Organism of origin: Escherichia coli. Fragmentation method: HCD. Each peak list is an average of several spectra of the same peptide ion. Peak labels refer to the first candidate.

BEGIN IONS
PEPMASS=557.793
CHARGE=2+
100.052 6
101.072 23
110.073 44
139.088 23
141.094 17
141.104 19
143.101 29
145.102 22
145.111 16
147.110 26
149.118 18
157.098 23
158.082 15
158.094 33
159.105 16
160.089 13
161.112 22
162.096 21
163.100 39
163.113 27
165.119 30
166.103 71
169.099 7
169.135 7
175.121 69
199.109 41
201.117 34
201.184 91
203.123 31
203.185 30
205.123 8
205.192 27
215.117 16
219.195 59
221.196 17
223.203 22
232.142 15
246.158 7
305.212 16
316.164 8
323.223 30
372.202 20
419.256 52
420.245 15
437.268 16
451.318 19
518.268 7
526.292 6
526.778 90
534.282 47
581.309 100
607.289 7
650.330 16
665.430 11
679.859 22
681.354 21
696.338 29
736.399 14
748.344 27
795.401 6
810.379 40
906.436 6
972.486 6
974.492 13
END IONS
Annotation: 158.094 -> y1-17 | 175.121 -> y1 | 215.117 -> y2-17 | 232.142 -> y2 | 305.212 -> intact tag | 316.164 -> y3-17 | 419.256 -> b1 | 534.282 -> b2 | 581.309 -> y5 | 681.354 -> b3 | 696.338 -> y6
Best match: [+304.2054]-NN[+0.9840]FTTGR
Match confidence: almost certain
Modified residues: an iTRAQ 8-plex tag on the N-terminus and deamidation on N2; Calculated mass: 1113.5721 Da; From protein: CTP synthase (pyrG, P0A7E5); Residues: 88-94; Species: Escherichia coli; Order taken from the database: none